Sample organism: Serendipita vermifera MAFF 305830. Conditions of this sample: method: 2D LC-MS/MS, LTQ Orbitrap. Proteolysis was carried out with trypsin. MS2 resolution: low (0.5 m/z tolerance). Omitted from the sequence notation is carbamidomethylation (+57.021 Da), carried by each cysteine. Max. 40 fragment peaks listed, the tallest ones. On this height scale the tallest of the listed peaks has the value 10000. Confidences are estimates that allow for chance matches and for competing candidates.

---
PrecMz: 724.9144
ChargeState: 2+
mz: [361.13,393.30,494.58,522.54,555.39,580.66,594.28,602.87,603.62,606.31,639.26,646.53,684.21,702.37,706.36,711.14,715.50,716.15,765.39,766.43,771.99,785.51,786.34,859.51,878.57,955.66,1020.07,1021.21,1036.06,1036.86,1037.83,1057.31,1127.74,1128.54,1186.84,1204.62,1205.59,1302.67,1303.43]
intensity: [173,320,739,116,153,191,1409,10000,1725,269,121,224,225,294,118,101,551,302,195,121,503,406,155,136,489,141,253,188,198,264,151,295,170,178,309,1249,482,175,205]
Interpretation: IMPAGTITGLTFVK - confident
Mods: none | Monoisotopic mass: 1447.8109 Da | Share of listed intensity explained: 72% | Bonds covered: 7 of 13 | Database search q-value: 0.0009 | Protein's organism: Serendipita vermifera | Residues the ladder does not order: I1-M2, P3-A4, G5-T6, G9-L10, F12-K14
Peaks accounted for:
y12 2+	602.87
y12-H2O 2+ or y12-NH3 2+	594.28
y12	1204.62
y4	494.58
y8	878.57
y12 13C	1205.59
b8	785.51
y3	393.30
y12-H2O	1186.84
parent-H2O 2+	716.15
y10	1036.86
b7	684.21
y6-H2O	646.53
b8 13C	786.34
y10 13C	1037.83